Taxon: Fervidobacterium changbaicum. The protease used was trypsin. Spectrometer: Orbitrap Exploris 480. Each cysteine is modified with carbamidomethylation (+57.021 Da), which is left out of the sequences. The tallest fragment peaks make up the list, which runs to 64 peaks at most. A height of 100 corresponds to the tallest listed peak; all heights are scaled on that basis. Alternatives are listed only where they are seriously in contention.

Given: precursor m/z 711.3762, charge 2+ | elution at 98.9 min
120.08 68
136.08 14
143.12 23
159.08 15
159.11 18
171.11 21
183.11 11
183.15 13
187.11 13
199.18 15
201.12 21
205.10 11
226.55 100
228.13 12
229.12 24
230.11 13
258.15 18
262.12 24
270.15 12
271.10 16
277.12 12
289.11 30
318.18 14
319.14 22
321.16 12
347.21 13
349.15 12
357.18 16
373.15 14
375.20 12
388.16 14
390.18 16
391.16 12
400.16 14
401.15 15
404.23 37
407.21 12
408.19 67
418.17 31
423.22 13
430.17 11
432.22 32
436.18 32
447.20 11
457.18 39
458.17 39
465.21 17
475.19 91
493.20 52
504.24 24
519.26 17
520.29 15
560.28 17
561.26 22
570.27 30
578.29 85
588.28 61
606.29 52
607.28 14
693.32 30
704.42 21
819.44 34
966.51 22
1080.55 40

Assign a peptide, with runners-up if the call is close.
IDINFDALITMR
Est. probability: 99%

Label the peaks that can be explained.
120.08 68 imm. F
136.08 14 ?
143.12 23 ?
159.08 15 ?
159.11 18 ?
171.11 21 ?
183.11 11 ?
183.15 13 ?
187.11 13 ?
199.18 15 ?
201.12 21 a2
205.10 11 ?
226.55 100 ?
228.13 12 ?
229.12 24 b2
230.11 13 ?
258.15 18 ?
262.12 24 ?
270.15 12 ?
271.10 16 ?
277.12 12 ?
289.11 30 ?
318.18 14 ?
319.14 22 ?
321.16 12 ?
347.21 13 ?
349.15 12 ?
357.18 16 ?
373.15 14 ?
375.20 12 ?
388.16 14 ?
390.18 16 y3-NH3
391.16 12 ?
400.16 14 ?
401.15 15 ?
404.23 37 ?
407.21 12 y3
408.19 67 ?
418.17 31 ?
423.22 13 ?
430.17 11 ?
432.22 32 ?
436.18 32 ?
447.20 11 ?
457.18 39 ?
458.17 39 ?
465.21 17 ?
475.19 91 ?
493.20 52 ?
504.24 24 ?
519.26 17 ?
520.29 15 y4
560.28 17 ?
561.26 22 ?
570.27 30 ?
578.29 85 ?
588.28 61 ?
606.29 52 ?
607.28 14 ?
693.32 30 ?
704.42 21 y6
819.44 34 y7
966.51 22 y8
1080.55 40 y9

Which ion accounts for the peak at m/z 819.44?
m/z 819.44 is y7: the last 7 residues (DALITMR), charge 1+.

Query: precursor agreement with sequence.
Taking 711.3765 as the calculated m/z, the error equals -0.4 ppm.

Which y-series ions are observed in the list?
y3, y4, y6, y7, y8 and y9.

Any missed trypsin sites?
Zero.